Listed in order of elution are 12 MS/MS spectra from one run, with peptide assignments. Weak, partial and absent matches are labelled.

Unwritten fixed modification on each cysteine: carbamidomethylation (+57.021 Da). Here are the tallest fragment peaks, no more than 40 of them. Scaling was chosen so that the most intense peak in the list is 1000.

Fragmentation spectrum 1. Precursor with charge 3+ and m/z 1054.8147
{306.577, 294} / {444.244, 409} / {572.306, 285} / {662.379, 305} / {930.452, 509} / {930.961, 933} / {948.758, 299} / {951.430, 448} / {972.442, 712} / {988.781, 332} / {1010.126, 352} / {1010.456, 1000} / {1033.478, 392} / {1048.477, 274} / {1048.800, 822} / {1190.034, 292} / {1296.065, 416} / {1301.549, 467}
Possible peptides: unknown
Neutral mass: 3161.422 Da

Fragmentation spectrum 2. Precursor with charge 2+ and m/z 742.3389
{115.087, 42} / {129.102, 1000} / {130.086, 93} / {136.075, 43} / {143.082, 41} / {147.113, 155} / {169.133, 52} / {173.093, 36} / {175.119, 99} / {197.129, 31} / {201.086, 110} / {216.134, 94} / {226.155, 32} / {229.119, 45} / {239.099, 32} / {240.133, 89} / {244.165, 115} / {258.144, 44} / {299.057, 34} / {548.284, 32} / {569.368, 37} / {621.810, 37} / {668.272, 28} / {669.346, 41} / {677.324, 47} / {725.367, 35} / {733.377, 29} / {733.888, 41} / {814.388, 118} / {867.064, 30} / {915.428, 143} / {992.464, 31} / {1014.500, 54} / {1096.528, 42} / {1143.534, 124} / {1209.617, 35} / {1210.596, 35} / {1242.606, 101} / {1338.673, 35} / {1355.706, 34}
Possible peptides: no confident match
Neutral mass: 1482.663 Da
Some peaks fit a peptide that may have been co-isolated: KLVEVTHECLQK (2+, m/z 742.40): y1 147.113, y4 548.284, b5 569.368, y5 677.324, y6 814.388, y8 1014.500, y11 1355.706

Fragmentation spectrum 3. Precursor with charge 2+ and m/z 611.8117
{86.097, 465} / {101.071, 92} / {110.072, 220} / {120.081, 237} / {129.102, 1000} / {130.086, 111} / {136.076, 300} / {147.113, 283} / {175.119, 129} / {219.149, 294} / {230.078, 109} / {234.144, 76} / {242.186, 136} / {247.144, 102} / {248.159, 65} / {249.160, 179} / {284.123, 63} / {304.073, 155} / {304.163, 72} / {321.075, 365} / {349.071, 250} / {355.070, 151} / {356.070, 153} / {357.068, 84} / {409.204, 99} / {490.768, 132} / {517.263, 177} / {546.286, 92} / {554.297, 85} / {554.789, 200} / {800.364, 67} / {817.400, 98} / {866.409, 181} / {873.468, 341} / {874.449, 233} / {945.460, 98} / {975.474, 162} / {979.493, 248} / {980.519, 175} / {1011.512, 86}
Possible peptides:
  FVTGPSSANDVK selected as M+1, 75%
  anything else, 25%
Neutral mass: 1221.609 Da (M+1 peak)
Identified fragments:
immonium F: 120.081
y1-H2O: 129.102
y1-NH3: 130.086
y1: 147.113
a2: 219.149
b2: 247.144
y8 2+: 409.204
y5: 546.286
y8: 817.400
y10: 975.474

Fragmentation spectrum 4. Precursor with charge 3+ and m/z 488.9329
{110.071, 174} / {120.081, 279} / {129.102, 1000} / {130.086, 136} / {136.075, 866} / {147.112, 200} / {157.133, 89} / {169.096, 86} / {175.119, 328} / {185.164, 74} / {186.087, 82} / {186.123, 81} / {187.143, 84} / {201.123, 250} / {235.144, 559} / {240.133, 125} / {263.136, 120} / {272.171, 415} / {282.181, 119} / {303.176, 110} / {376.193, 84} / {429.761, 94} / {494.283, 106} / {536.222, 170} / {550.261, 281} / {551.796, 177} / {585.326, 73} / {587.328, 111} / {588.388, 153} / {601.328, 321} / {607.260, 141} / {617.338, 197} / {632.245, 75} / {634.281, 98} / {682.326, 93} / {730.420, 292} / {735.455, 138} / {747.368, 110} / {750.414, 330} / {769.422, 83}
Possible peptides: no confident match
Neutral mass: 1463.777 Da

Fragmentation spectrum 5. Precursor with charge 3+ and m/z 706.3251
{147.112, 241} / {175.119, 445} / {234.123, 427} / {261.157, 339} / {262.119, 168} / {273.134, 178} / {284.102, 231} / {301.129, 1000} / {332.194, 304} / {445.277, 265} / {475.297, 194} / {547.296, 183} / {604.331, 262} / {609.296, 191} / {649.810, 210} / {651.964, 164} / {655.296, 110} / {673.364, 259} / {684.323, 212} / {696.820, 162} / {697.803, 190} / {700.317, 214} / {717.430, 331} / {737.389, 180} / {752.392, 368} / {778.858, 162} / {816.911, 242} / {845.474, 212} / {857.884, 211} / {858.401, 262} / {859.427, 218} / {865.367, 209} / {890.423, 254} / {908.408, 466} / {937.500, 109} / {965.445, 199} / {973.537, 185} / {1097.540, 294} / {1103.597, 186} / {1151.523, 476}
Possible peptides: unidentified
Neutral mass: 2115.953 Da

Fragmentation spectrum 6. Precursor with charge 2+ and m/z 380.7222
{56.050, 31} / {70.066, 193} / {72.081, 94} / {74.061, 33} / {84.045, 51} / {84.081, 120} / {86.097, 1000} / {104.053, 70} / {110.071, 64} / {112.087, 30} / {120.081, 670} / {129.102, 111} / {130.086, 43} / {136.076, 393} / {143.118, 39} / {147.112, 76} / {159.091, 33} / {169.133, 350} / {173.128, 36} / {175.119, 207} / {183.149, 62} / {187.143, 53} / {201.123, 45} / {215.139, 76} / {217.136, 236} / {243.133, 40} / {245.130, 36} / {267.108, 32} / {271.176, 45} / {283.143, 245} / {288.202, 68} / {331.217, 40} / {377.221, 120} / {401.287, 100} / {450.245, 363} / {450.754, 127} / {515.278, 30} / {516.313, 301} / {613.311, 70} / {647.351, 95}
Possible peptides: no peptide assigned
Neutral mass: 759.430 Da

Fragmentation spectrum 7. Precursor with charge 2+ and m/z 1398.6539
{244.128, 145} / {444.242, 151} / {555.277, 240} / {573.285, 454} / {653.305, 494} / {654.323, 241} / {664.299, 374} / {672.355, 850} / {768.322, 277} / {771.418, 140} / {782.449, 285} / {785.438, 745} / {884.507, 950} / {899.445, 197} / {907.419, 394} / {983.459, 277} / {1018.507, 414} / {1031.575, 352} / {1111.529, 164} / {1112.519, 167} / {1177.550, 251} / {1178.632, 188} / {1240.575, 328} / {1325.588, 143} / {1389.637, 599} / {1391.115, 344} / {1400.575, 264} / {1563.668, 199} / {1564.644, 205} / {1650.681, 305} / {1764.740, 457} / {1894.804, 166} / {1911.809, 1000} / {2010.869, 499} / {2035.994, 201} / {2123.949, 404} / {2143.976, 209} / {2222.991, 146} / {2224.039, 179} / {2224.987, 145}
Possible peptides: no peptide assigned
Neutral mass: 2795.293 Da

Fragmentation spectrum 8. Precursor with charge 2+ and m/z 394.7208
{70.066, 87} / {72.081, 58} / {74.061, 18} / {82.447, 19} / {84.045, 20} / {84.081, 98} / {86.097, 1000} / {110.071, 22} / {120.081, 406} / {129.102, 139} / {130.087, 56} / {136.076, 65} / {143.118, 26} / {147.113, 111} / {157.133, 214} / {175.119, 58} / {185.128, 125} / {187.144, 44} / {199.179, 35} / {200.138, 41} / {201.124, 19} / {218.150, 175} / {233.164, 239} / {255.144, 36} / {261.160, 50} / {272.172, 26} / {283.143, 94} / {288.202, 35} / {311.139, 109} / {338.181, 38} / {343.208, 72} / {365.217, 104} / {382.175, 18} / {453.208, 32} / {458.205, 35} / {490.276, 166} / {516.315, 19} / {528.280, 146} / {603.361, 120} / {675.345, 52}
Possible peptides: unknown
Neutral mass: 787.427 Da

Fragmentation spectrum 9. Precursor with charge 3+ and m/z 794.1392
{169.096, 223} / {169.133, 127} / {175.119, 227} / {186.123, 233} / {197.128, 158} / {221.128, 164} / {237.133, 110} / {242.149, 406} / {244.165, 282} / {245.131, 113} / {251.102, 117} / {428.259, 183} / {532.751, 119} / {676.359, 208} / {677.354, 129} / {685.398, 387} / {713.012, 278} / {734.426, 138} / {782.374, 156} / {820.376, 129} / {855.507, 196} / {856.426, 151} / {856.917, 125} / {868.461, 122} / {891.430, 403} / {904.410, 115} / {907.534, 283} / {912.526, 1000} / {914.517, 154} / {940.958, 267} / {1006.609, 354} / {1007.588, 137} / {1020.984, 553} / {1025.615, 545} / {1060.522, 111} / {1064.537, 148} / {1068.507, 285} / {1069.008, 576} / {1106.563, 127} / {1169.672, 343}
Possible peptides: no reliable match
Neutral mass: 2379.396 Da

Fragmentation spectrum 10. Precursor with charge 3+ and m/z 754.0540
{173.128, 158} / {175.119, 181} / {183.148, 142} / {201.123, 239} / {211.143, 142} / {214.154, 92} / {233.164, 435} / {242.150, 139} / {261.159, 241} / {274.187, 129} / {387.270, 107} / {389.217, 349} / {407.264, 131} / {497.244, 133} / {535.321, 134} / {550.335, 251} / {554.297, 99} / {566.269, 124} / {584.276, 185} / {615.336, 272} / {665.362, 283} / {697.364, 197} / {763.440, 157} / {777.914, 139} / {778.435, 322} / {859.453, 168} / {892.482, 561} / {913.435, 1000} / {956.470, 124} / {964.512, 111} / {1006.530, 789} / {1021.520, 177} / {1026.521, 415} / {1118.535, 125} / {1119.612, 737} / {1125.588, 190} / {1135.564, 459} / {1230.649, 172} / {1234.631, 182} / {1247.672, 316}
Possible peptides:
  GKAWGTLYFTENFTDALVAR, 60%
  anything else, 40%
Neutral mass: 2259.140 Da
Identified fragments:
y1: 175.119
b6-NH3: 584.276
b7-NH3: 697.364
b8-H2O: 859.453
y8: 892.482
y9: 1006.530
y10-NH3: 1118.535
b10: 1125.588
y10: 1135.564

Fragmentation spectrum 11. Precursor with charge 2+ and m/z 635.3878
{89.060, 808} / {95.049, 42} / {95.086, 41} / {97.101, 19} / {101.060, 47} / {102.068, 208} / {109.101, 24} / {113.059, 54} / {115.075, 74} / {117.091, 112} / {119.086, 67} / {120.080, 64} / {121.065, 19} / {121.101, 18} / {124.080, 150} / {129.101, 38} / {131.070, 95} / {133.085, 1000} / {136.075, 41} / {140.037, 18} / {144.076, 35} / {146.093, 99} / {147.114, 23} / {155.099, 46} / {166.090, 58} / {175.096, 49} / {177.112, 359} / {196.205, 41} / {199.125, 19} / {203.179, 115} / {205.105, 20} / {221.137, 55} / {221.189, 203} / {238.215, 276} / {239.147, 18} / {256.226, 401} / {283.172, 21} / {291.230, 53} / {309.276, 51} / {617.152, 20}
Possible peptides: unassigned
Neutral mass: 1268.761 Da

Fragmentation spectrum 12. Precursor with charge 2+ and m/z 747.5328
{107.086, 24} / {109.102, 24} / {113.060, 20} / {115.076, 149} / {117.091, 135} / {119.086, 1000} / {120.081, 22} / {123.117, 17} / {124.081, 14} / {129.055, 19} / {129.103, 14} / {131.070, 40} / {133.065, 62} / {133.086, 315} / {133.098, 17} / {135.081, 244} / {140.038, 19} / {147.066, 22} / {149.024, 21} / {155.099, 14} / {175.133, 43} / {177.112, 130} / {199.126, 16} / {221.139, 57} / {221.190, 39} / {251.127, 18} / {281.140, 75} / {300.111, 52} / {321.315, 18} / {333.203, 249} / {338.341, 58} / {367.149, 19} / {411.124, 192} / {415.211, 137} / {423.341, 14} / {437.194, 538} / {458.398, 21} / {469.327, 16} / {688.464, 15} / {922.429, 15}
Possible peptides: unassigned
Neutral mass: 1493.051 Da

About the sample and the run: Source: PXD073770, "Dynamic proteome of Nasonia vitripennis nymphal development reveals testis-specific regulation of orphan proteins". This one is from Nasonia vitripennis. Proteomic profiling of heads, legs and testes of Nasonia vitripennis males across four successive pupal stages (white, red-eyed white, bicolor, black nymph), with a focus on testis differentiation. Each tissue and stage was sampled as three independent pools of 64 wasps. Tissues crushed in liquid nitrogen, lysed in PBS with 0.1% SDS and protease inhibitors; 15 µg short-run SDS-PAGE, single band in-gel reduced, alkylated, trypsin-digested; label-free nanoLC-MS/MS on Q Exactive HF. Digested with trypsin. Which instrument? Q Exactive HF.